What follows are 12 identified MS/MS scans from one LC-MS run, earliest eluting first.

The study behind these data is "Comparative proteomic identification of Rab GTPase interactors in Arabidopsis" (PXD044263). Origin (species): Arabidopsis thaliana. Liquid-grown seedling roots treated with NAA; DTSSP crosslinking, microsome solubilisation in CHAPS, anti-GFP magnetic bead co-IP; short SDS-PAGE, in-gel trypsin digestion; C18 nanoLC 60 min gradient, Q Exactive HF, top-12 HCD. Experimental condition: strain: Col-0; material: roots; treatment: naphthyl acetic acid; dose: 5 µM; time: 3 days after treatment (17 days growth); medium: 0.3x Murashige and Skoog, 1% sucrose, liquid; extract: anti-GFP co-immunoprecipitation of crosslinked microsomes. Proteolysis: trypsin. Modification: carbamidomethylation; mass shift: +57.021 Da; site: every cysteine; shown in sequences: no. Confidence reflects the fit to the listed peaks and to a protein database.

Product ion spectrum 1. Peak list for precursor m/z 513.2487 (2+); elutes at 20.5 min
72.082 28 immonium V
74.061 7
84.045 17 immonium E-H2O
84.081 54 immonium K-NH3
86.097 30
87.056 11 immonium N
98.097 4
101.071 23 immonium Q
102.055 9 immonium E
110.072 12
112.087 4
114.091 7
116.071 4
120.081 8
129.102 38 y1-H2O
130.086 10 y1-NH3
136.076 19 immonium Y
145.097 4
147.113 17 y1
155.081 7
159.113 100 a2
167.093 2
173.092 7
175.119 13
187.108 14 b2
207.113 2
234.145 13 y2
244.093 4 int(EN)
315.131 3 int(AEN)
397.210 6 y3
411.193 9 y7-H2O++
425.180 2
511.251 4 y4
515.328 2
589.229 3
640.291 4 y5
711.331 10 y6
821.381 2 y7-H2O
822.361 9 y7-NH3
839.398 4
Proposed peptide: SVQAENYSK (confidence 0.99)
Modified residues: none | Error: +0.3 ppm | Cleavages seen: 7 of 8 | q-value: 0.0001 | Order not fixed by the main ion series: S1-V2

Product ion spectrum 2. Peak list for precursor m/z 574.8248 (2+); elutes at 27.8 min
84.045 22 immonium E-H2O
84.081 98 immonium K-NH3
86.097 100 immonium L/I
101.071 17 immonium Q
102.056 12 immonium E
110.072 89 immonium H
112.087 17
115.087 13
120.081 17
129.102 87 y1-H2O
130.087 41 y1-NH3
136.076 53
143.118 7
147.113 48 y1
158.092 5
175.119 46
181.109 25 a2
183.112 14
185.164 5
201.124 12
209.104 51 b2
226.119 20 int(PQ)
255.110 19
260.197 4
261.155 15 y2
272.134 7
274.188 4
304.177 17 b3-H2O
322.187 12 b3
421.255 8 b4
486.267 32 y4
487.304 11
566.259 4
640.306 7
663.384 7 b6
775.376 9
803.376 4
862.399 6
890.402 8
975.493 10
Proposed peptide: HALVLEPQNK (confidence 0.99)
Modified residues: none | Error: +0.1 ppm | Cleavages seen: 6 of 9 | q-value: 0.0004 | Order not fixed by the main ion series: H1-A2, L5-E6, P7-Q8

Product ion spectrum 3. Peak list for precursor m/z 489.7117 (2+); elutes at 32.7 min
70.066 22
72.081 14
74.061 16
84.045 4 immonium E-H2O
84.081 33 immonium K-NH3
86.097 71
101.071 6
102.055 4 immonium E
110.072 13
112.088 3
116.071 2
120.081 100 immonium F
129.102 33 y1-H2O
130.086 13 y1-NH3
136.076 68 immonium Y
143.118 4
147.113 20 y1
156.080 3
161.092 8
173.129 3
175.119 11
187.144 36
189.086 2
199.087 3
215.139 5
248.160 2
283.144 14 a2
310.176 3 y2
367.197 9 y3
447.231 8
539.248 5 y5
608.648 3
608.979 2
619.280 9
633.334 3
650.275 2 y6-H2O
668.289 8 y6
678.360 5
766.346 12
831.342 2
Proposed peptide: FYEGDGYK (confidence 0.99)
Modified residues: none | Error: -4.3 ppm | Cleavages seen: 5 of 7 | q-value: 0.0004 | Order not fixed by the main ion series: F1-Y2, G4-D5

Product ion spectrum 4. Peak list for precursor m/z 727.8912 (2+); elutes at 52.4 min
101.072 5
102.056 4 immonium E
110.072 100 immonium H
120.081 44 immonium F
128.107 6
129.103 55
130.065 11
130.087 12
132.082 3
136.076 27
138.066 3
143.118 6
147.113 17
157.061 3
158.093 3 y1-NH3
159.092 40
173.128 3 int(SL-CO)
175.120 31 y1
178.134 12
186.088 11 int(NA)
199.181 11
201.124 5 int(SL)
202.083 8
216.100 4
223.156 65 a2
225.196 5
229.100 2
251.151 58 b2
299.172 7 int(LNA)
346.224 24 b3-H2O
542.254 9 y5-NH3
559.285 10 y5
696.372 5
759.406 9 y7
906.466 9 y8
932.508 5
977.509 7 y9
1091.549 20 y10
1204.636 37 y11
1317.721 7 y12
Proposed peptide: HLLNAFSLPASER (confidence 0.99)
Modified residues: none | Error: +0.1 ppm | Cleavages seen: 8 of 12 | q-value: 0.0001 | Order not fixed by the main ion series: S7-L8, P9-E12

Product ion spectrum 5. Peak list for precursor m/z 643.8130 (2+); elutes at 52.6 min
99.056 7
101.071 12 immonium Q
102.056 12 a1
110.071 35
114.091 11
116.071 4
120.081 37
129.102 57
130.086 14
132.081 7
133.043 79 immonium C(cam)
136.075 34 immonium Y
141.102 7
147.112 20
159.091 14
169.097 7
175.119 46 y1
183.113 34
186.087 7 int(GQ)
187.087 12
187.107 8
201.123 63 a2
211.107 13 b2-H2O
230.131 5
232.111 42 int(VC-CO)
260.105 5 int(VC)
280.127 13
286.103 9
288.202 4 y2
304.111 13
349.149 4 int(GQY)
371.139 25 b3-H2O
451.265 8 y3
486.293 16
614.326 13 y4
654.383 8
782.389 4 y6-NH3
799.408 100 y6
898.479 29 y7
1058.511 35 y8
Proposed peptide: EVCVGQYYLR (confidence 0.99)
Modified residues: only the fixed ones | Error: -0.8 ppm | Cleavages seen: 7 of 9 | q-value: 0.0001 | Order not fixed by the main ion series: E1-V2, G5-Q6

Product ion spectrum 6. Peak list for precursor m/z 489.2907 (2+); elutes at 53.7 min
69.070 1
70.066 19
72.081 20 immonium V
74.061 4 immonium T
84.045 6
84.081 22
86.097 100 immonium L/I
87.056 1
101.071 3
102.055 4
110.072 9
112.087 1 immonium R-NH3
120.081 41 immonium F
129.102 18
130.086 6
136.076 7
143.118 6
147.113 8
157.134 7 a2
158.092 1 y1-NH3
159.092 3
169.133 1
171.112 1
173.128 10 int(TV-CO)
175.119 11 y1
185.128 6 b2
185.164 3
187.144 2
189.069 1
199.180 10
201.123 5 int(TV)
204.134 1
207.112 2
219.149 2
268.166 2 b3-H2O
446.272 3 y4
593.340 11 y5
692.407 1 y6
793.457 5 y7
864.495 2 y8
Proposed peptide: IATVFASLR (confidence 0.99)
Modified residues: none | Error: -3.8 ppm | Cleavages seen: 6 of 8 | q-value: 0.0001 | Order not fixed by the main ion series: A6-L8

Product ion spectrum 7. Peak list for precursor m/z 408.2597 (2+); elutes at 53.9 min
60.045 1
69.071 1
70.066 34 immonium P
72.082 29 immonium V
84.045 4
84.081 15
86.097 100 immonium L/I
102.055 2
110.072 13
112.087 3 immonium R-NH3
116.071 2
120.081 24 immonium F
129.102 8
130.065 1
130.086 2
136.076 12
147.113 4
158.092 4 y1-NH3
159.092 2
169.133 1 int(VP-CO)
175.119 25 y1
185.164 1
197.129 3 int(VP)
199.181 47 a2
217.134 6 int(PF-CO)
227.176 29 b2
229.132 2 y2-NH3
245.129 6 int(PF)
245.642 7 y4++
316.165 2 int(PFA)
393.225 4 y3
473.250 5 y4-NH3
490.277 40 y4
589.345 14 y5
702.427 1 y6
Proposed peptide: LIVPFAR (confidence 0.90); or LLVPFAR (confidence 0.05)
Modified residues: none | Error: -2.0 ppm | Cleavages seen: 5 of 6 | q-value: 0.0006 | Order not fixed by the main ion series: F5-A6

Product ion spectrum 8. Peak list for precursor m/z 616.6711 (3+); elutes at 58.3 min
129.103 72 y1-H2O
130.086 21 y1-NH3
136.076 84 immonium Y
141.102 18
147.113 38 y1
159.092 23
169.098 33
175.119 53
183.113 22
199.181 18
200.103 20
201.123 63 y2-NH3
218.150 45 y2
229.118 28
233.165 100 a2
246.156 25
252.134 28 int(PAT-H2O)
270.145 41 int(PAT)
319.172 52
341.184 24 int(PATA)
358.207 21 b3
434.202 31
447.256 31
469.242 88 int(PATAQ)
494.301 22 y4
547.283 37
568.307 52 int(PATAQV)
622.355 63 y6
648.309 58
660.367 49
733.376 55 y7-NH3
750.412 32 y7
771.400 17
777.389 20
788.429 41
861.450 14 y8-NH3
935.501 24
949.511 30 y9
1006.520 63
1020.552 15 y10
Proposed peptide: FLPATAQVAAQQGAYLAK (confidence 0.90)
Modified residues: none | Error: -1.4 ppm | Cleavages seen: 8 of 17 | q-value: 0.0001 | Order not fixed by the main ion series: F1-P3, A4-V8, A10-Q11, G13-A14, Y15-L16

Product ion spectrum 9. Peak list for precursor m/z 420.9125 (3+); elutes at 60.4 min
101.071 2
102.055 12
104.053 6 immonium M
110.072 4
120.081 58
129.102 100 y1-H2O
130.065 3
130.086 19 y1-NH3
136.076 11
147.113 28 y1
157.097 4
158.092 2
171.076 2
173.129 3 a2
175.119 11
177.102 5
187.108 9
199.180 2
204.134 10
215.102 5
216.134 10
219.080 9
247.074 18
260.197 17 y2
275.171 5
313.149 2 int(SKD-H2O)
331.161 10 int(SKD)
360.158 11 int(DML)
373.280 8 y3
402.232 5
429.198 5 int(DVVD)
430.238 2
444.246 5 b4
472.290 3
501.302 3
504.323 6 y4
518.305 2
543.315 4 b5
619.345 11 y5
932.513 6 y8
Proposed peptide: ISKDVVDMLLK (confidence 0.99)
Modified residues: none | Error: -0.2 ppm | Cleavages seen: 8 of 10 | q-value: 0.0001 | Protein match: V-type proton ATPase subunit G2 (VHA-G2, O82629) | Protein positions: 89-99 | Order not fixed by the main ion series: I1-K3

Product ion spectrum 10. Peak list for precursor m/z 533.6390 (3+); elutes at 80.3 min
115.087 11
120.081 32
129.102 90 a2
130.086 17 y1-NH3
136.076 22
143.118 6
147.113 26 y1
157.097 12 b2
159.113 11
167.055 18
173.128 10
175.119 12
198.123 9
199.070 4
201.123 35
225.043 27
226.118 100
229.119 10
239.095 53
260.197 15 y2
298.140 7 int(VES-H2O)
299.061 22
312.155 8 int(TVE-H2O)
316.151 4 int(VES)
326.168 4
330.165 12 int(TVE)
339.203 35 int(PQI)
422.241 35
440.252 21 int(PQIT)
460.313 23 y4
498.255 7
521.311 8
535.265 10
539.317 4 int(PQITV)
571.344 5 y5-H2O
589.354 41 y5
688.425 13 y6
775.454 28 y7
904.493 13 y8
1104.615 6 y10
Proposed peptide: GVPQITVESVESLIK (confidence 0.99)
Modified residues: none | Error: +1.6 ppm | Cleavages seen: 9 of 14 | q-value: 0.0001 | Order not fixed by the main ion series: G1-V2, P3-I5, T6-V7, S12-L13

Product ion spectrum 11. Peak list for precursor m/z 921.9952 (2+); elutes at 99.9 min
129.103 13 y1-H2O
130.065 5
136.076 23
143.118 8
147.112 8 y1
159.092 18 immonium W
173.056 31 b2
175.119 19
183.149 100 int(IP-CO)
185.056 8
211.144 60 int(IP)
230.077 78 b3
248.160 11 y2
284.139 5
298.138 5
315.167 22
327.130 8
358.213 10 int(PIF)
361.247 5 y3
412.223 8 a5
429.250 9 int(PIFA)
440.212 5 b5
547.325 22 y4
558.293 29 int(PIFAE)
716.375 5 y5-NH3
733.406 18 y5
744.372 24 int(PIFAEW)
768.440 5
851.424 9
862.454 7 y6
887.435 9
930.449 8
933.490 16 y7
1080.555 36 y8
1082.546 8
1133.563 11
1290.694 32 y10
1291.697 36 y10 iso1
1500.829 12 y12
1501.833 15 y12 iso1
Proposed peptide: DGGIPLPIFAEWWLTK (confidence 0.99)
Modified residues: none | Error: +2.3 ppm | Cleavages seen: 13 of 15 | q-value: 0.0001 | Order not fixed by the main ion series: D1-G2, P7-I8

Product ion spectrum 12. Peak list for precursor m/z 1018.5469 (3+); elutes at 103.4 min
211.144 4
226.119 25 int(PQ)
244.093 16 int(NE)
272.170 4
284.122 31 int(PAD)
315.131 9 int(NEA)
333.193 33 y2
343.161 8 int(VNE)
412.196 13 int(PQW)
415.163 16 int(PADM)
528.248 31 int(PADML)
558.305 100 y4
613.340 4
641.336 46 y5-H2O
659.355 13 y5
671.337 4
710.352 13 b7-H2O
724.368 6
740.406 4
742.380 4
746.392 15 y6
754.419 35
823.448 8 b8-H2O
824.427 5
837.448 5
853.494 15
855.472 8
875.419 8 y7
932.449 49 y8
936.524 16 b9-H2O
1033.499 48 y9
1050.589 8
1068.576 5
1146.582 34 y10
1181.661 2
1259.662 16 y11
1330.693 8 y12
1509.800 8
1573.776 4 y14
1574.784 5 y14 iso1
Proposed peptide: TVPADMLLLVGSAIVNEAILTGESTPQWK (confidence 0.90)
Modified residues: none | Error: +1.1 ppm | Cleavages seen: 11 of 28 | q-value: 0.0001 | Order not fixed by the main ion series: T1-V15, N16-E17, P26-Q27, W28-K29